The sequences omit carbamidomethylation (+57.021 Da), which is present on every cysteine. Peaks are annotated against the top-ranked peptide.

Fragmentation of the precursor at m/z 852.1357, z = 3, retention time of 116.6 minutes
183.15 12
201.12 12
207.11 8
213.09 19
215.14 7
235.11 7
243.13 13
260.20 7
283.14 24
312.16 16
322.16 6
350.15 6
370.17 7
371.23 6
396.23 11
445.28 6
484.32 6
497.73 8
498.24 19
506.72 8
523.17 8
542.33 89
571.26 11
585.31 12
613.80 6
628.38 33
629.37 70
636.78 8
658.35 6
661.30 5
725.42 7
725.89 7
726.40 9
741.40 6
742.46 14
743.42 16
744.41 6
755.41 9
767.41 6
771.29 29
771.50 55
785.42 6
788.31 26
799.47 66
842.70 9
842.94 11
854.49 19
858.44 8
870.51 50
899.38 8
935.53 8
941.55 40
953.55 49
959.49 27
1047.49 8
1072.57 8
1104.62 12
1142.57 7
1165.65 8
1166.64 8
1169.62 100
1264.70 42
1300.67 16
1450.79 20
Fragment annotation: 260.20: y2+, 445.28: y4+, 542.33: y5+, 629.37: y6+, 742.46: y7+, 799.47: y8+, 870.51: y9+, 941.55: y10+, 1104.62: y11+, 755.41: b6+, 854.49: b7+, 953.55: b8+, 1165.65: b10+, 1264.70: b11+, 1450.79: b12+, 725.89: b12++, 842.94: b14++, 371.23: y3-NH3+, 725.42: y7-NH3+, 201.12: a2+, 207.11: internal YA-CO, 213.09: internal PD, 235.11: internal YA, 283.14: internal PGQ, 312.16: internal VPD, 322.16: internal WY-CO, 350.15: internal WY, 370.17: internal SPGQ, 396.23: internal PGQL, 498.24: internal PDVW, 661.30: internal PDVWY, 1166.64: b10+ isotope
Peptide candidates: {"EVLLYHVVPDVWYAAGLSPGQLK": "98%"}
Modifications: none; Chemical formula: C122H184N28O32; Mass error: +8.7 ppm; Intensity explained: 58%; Cleavages seen: 14 of 22; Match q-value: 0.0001; Source protein: Fasciclin domain-containing protein, putative (8052939, B7PKG2); Residues: 268-290

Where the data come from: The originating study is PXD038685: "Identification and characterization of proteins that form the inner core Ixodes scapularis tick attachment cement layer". The study's record names Ixodes scapularis and Oryctolagus cuniculus. The study identifies proteins forming the inner core layer of Ixodes scapularis attachment cement, aiming to find targets whose disruption would prevent tick feeding. Cement was isolated by laser-capture microdissection from cryosections of rabbit skin biopsies at sites where adult female ticks had been attached for 6 h or 24 h, and proteins were identified by LC-MS/MS, with unfed tick mouthparts used for comparison. Conditions of this sample: extract: urea protein extract, trypsin digest. Proteins were digested with trypsin. Spectra from Q Exactive HF.